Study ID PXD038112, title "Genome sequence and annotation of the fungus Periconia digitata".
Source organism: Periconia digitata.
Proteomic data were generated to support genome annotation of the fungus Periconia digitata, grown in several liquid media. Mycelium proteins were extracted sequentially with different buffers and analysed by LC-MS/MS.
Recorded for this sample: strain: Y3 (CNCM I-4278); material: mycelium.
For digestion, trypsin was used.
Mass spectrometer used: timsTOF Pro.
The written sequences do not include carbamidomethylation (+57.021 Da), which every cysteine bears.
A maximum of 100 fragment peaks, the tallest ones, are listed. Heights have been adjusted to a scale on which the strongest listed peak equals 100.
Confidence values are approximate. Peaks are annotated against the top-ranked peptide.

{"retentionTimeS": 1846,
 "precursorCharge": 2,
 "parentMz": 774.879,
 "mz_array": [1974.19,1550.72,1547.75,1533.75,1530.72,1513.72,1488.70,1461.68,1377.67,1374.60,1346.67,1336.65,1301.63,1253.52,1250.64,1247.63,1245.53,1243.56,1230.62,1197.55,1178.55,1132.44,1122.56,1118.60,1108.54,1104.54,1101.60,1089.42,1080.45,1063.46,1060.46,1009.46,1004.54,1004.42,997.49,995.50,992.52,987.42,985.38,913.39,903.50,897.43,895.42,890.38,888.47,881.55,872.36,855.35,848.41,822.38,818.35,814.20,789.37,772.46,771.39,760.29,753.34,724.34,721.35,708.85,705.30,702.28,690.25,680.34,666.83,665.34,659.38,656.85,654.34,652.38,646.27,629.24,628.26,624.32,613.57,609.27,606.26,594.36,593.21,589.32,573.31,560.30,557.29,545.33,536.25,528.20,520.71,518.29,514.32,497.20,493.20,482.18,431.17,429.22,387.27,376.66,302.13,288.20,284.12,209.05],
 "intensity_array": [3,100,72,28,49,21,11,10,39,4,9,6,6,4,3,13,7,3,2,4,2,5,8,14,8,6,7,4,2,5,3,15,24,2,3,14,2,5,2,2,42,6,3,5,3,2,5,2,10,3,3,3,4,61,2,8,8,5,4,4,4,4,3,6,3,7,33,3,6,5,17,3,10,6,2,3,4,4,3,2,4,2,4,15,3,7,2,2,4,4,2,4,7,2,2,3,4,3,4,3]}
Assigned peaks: 288.20 y2 +IR | 387.27 y3 +V | 545.33 y5 +GT | 659.38 y6 +N | 772.46 y7 +L | 903.50 y8 +M | 1004.54 y9 +T | 1118.60 y10 +N | 1247.63 y11 +E | 624.32 y11 2+ | 302.13 b3 +DSV | 431.17 b4 +E | 646.27 b6 +NT | 890.38 b8 +ML | 1004.42 b9 +N | 1230.62 y11-NH3 | 665.34 y12-NH3 2+ | 708.85 y13-NH3 2+ | 284.12 b3-H2O | 528.20 b5-NH3 | 628.26 b6-H2O | 629.24 b6-NH3 | 760.29 b7-NH3 | 872.36 b8-H2O | 987.42 b9-NH3 | 1243.56 b12-H2O
Interpretation: DSVENTMLNGTVIR (confident, 99%)
Modified residues: none
Chemical formula: C63H109N19O24S
Calculated monoisotopic mass: 1547.7614 Da
Share of listed intensity explained: 33%
Bonds covered: 9 of 13
Taxon: Periconia digitata
Observed mass: 1547.743 Da
Stretches of unproven order: D1-V3, G10-T11, I13-R14